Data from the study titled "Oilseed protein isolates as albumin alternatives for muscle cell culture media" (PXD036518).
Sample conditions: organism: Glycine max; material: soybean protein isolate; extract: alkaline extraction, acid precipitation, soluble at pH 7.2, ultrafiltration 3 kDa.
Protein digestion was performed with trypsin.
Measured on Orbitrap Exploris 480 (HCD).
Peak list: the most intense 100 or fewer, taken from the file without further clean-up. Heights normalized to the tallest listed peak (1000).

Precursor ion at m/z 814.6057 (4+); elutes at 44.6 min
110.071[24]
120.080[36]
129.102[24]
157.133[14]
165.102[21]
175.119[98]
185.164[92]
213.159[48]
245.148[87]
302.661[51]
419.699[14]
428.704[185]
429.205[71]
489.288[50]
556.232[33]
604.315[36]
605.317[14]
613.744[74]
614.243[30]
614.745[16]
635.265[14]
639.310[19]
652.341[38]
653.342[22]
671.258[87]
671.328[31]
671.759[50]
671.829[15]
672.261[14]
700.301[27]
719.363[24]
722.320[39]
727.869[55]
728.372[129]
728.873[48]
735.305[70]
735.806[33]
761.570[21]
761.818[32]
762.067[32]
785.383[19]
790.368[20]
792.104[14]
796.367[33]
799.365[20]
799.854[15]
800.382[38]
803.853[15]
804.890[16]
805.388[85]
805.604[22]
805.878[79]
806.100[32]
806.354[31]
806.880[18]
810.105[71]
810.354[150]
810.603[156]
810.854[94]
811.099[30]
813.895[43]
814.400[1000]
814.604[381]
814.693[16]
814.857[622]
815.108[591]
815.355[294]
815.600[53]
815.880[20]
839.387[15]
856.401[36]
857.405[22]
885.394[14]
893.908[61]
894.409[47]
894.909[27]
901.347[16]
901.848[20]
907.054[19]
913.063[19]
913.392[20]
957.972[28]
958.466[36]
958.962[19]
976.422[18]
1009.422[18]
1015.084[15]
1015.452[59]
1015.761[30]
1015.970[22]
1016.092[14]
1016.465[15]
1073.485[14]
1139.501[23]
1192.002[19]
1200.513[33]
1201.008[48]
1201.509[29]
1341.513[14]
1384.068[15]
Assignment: LVFC(cam)PQQAEDDKC(cam)GDIGISIDHDDGTRR with a calcium ion in place of two protons (+37.947 Da); the site is not settled [90%]
What each peak is: 175.119 [y1 +R], 489.288 [y4 +GTR], 245.148 [y4(2+)], 604.315 [y5 +D], 302.661 [y5(2+)], 856.401 [y7 +HD], 428.704 [y7(2+)], 671.328 [y12(2+)], 727.869 [y13(2+) +I], 785.383 [y14(2+) +D], 893.908 [y16(2+) +C(cam)G], 1192.002 [y21(2+)], 1015.084 [y26(3+)], 761.570 [y26(4+)], 213.159 [b2 +LV], 1341.513 [b11], 735.305 [b12(2+) +K], 901.347 [b15(2+) +C(cam)GD], 1200.513 [b21(2+)], 1384.068 [b24(2+) +HDD], 419.699 [y7-H2O(2+)], 719.363 [y13-NH3(2+)], 804.890 [y15-H2O(2+)], 805.388 [y15-NH3(2+)], 885.394 [y16-NH3(2+)], 185.164 [a2], 810.105 [prec-H2O(4+)], 810.354 [prec-NH3(4+)], 814.604 [prec(4+)], 110.071 [Imm-H], 120.080 [Imm-F], 429.205 [y7(2+) 13C], 605.317 [y5 13C], 671.829 [y12(2+) 13C], 735.806 [b12(2+) 13C], 761.818 [y26(4+) 13C], 762.067 [y26(4+) 13C2], 810.603 [prec-NH3(4+) 13C], 810.854 [prec-NH3(4+) 13C2], 811.099 [prec-NH3(4+) 13C3], 814.857 [prec(4+) 13C], 815.108 [prec(4+) 13C2], 815.355 [prec(4+) 13C3], 857.405 [y7 13C], 894.409 [y16(2+) 13C], 894.909 [y16(2+) 13C2], 901.848 [b15(2+) 13C], 1201.008 [b21(2+) 13C], 1201.509 [b21(2+) 13C2]